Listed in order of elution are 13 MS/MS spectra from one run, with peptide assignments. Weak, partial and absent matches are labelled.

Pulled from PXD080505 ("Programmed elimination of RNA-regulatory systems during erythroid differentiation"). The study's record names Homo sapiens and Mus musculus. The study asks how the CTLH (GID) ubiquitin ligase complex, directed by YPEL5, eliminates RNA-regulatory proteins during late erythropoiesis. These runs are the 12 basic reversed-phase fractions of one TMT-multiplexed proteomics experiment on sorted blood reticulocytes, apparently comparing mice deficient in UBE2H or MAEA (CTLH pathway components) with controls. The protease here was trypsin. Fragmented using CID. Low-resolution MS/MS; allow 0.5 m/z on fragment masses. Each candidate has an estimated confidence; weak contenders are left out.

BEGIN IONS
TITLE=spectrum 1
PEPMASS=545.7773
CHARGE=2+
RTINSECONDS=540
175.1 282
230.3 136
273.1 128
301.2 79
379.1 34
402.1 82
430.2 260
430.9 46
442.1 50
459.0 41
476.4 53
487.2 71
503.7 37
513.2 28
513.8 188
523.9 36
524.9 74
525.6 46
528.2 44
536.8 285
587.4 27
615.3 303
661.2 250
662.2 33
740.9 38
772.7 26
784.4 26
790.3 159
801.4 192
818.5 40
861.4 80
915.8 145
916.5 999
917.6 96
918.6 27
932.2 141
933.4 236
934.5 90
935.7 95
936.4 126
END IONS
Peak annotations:
175.1	y1+ +R
476.4	y3+ +WD
661.2	y5+ +GQ
790.3	y6+ +E
301.2	b1+ +[TMT6plex]-A
430.2	b2+ +E
487.2	b3+ +G
615.3	b4+ +Q
801.4	b5+ +W
916.5	b6+ +D
784.4	b5-NH3+
402.1	a2+
273.1	y2-NH3+ or a1+
536.8	precursor-H2O++
662.2	y5+ 13C
917.6	b6+ 13C
Match: [TMT6plex]-AEGQWDR, 0.90
Precursor mass error: -0.5 ppm; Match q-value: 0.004

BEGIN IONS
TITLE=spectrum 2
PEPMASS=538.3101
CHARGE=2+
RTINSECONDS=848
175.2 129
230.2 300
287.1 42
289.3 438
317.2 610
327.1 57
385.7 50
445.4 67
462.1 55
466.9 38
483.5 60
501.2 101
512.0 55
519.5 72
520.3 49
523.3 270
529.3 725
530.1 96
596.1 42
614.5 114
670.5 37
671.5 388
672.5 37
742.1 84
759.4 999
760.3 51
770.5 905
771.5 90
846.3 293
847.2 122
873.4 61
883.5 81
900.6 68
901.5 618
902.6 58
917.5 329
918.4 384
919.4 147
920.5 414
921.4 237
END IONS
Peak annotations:
175.2	y1+ +R
462.1	y4+ +GVM
759.4	y7+ +PSL
317.2	b1+ +[TMT6plex]-S
501.2	b3+ +PS
614.5	b4+ +L
671.5	b5+ +G
770.5	b6+ +V
901.5	b7+ +M
883.5	b7-H2O+
289.3	a1+
529.3	precursor-H2O++
672.5	b5+ 13C
760.3	y7+ 13C
771.5	b6+ 13C
902.6	b7+ 13C
Match: [TMT6plex]-SPSLGVMR, 0.98
Precursor mass error: -0.2 ppm; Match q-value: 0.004; Taxon: Mus musculus

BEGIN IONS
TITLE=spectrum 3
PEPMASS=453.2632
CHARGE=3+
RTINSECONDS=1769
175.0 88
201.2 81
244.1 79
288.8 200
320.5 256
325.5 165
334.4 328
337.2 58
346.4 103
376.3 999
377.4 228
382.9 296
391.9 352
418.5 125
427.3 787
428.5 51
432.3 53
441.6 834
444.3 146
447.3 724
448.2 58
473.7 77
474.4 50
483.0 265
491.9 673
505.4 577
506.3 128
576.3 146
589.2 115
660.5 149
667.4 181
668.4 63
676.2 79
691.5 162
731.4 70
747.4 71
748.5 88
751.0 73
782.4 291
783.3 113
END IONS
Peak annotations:
376.3	y1+ +K[TMT6plex]
505.4	y2+ +E
576.3	y3+ +A
288.8	y3++
782.4	b4+
391.9	b4++
491.9	b6++ +AE
382.9	b4-H2O++
483.0	b6-H2O++
418.5	b5-H2O++ or y5-NH3++
447.3	precursor-H2O+++
377.4	y1+ 13C
783.3	b4+ 13C
Match: [TMT6plex]-EFYIAEK[TMT6plex], 0.95
Precursor mass error: -1.3 ppm; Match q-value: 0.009; Taxon: Mus musculus

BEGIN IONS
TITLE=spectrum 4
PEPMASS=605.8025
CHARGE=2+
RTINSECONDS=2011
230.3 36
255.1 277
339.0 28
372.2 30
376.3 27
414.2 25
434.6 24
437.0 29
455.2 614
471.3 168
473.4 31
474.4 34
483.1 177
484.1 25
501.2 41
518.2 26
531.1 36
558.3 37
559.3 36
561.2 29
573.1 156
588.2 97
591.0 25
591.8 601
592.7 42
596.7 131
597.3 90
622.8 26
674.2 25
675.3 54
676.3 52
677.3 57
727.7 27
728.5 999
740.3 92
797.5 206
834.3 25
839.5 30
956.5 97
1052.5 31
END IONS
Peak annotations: none
Match: not identified

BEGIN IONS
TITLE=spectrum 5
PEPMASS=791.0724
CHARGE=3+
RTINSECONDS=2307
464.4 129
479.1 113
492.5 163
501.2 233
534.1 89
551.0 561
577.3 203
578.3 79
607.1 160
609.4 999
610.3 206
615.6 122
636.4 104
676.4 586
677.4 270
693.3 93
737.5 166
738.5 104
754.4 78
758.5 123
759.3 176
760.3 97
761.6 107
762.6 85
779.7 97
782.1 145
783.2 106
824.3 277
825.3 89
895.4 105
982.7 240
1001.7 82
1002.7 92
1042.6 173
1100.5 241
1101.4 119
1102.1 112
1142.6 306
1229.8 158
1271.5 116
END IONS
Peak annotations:
609.4	y5+
737.5	y6+ +Q
824.3	y7+ +S
895.4	y8+ +A
982.7	y9+ +S
1142.6	y10+ +C[Carbamidomethyl]
1271.5	y11+ +E
636.4	y11++
464.4	b2+ +[TMT6plex]-YA
577.3	b3+ +I
676.4	b4+ +V
1001.7	b7+ +NPN
1100.5	b8+ +V
551.0	b8++
1229.8	b9+ +E
615.6	b9++
1042.6	b17++
578.3	b3+ 13C
610.3	y5+ 13C
677.4	b4+ 13C
825.3	y7+ 13C
1101.4	b8+ 13C
Match: [TMT6plex]-YAIVNPNVEC[Carbamidomethyl]SASQPSHLR, 0.99
Precursor mass error: +0.0 ppm; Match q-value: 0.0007; Taxon: Mus musculus

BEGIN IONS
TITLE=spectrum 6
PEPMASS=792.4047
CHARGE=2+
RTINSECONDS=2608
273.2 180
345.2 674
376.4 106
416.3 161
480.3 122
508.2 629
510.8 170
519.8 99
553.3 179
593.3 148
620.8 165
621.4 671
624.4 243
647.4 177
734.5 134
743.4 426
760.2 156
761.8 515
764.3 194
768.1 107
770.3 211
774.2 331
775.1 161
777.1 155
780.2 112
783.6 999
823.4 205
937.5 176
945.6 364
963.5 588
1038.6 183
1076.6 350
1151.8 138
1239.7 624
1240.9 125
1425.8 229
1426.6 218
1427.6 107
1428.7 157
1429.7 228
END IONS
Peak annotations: none
Match: unassigned

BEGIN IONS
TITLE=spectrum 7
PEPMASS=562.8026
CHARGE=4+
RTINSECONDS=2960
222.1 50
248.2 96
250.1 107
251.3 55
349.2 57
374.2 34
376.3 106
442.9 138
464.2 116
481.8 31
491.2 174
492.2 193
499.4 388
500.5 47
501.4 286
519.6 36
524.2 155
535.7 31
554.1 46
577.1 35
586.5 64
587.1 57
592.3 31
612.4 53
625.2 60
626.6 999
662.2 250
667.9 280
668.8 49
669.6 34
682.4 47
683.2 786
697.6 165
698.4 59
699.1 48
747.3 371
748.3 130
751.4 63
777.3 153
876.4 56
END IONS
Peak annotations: none
Match: not identified

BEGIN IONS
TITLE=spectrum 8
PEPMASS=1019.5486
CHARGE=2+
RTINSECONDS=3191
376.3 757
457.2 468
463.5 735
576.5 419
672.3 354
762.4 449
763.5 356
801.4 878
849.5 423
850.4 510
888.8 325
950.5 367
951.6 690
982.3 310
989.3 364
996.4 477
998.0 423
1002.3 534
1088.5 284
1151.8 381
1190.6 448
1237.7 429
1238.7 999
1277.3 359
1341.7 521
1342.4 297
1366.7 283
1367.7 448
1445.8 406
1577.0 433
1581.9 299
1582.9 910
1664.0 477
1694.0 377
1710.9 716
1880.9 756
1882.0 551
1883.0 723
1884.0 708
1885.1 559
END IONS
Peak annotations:
376.3	y1+ +K[TMT6plex]
463.5	y2+ +S
576.5	y3+ +L
762.4	y4+ +W
849.5	y5+ +S
950.5	y6+ +T
1237.7	y9+ +SEA
1366.7	y10+ +E
1581.9	y12+ +SQ
457.2	b2+ +[TMT6plex]-VQ
672.3	b4+ +SQ
801.4	b5+ +E
1088.5	b8+ +SEA
Match: [TMT6plex]-VQSQESEATSWLSK[TMT6plex], 0.99
Precursor mass error: +2.1 ppm; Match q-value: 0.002; Taxon: Mus musculus

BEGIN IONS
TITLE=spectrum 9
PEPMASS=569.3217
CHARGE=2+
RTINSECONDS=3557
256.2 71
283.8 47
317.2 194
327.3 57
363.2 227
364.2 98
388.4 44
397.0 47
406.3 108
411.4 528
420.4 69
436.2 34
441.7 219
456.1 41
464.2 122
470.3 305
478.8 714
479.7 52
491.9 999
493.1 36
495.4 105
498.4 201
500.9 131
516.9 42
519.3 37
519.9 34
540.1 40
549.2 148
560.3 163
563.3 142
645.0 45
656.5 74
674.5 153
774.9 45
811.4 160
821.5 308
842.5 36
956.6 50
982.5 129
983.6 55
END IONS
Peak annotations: none
Match: no peptide assigned

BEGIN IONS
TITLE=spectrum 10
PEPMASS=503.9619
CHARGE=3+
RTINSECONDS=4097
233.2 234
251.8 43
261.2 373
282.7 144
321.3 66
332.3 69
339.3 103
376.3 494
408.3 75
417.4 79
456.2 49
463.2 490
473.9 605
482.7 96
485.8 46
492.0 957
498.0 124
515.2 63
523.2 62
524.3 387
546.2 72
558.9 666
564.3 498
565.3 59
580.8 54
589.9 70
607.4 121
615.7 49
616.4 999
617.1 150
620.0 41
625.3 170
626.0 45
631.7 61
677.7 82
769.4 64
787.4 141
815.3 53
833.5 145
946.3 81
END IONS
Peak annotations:
376.3	y1+ +K[TMT6plex]
463.2	y2+ +S
564.3	y3+ +T
282.7	y3++
589.9	y7++
625.3	y8++ +A
417.4	y8+++
261.2	b2+ +[Acetyl]-M[Oxidation]A
332.3	b3+ +A
473.9	b7++
524.3	b8++ +T
558.9	b9-H2O++
233.2	a2+
498.0	precursor-H2O+++
565.3	y3+ 13C
Match: [Acetyl]-M[Oxidation]AAVK[TMT6plex]ASTSK[TMT6plex], 0.35

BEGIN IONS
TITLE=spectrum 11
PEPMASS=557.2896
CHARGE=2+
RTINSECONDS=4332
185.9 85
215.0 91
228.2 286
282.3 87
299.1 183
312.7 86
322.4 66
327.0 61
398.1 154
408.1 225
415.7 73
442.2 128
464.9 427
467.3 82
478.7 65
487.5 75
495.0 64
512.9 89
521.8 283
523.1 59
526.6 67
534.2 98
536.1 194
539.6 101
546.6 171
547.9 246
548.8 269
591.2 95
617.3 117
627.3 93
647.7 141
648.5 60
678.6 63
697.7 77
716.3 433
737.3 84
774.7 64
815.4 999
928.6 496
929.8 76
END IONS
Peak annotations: none
Match: not identified

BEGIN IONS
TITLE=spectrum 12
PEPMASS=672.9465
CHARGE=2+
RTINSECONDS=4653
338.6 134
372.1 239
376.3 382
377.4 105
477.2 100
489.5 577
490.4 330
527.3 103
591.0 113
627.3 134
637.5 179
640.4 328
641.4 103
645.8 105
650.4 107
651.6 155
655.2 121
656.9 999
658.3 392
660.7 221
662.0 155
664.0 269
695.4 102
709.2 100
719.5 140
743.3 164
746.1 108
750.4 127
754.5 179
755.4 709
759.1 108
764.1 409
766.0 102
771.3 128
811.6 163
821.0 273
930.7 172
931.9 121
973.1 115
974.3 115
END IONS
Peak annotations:
376.3	y1+ +K[TMT6plex]
477.2	y2+ +T
719.5	y4+ +EL
527.3	b3+ +[TMT6plex]-ALL
755.4	b5+ +VE
664.0	precursor-H2O++
377.4	y1+ 13C
Match: [TMT6plex]-ALLVELTK[TMT6plex], 0.95
Precursor mass error: -0.7 ppm; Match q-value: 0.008

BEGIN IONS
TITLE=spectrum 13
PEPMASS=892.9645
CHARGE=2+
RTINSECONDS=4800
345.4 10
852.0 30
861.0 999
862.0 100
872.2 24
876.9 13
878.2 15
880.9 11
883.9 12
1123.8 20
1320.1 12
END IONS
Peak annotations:
1123.8	y9+
345.4	b1+ +[TMT6plex]-D
Match: [TMT6plex]-DM[Oxidation]GLSLQWLYSAR, 0.90
Precursor mass error: +0.8 ppm; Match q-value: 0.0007; Taxon: Mus musculus